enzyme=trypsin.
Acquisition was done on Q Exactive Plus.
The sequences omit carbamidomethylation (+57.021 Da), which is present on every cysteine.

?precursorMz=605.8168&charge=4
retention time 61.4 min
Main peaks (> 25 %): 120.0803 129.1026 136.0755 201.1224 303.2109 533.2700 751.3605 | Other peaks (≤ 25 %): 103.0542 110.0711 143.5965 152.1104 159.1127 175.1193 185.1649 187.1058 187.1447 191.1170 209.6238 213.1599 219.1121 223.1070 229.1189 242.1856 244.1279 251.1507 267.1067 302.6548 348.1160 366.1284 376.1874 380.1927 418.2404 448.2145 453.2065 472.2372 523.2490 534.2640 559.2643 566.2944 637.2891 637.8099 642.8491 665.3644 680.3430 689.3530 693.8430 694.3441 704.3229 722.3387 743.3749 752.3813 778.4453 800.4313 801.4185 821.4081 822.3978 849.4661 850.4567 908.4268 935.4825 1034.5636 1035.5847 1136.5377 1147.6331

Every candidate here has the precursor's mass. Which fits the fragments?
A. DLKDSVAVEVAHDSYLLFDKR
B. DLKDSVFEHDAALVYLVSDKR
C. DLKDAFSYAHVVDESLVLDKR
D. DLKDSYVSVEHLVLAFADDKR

(D)
How many b and y ions does each candidate match? 8 for A, 8 for B, 7 for C and 24 for D.

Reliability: 99%
Peak annotations:
mz,ion
175.1193,y1
303.2109,y2
152.1104,y2²⁺
418.2404,y3
209.6238,y3²⁺
533.2700,y4
302.6548,y5²⁺
751.3605,y6
376.1874,y6²⁺
822.3978,y7
935.4825,y8
1034.5636,y9
1147.6331,y10
642.8491,y11²⁺
800.4313,y14²⁺
229.1189,b2
472.2372,b4
559.2643,b5
722.3387,b6
821.4081,b7
908.4268,b8
1136.5377,b10
693.8430,b12²⁺
743.3749,b13²⁺
143.5965,y2-NH3²⁺
704.3229,b6-H2O
201.1224,a2
159.1127,int(VS-CO)
185.1649,int(LV-CO)
187.1058,int(VS)
191.1170,int(AF-CO)
213.1599,int(LV)
219.1121,int(AF)
242.1856,int(LK)
244.1279,int(KD)
251.1507,int(HL)
267.1067,int(EH)
348.1160,int(DSY-H2O)
366.1284,int(DSY)
380.1927,int(EHL)
453.2065,int(SVEH)
110.0711,imm(H)
120.0803,imm(F)
136.0755,imm(Y)
694.3441,b12²⁺ iso1